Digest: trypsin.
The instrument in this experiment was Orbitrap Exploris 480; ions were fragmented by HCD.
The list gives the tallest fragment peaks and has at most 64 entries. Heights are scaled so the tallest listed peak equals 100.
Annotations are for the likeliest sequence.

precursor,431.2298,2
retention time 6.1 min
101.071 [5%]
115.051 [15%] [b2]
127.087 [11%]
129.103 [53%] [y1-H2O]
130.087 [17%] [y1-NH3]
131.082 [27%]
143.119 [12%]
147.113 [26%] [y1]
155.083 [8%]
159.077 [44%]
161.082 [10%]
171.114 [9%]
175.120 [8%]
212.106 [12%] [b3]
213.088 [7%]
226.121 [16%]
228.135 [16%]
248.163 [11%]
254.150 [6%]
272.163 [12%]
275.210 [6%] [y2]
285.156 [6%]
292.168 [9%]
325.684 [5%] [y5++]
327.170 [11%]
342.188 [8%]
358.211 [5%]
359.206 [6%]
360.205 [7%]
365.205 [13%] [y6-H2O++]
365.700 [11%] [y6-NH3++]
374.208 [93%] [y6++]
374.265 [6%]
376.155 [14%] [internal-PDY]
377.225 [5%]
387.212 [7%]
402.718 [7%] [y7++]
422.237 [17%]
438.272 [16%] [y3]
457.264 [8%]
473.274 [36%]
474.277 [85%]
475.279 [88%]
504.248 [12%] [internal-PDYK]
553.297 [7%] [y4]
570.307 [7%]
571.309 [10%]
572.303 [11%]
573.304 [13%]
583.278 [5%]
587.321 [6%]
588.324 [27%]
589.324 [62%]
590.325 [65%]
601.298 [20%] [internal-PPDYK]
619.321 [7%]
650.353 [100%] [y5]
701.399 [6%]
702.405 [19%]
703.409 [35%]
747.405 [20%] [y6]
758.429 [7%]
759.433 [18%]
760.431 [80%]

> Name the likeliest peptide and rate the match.
GGPPDYKK
Assignment confidence: 0.99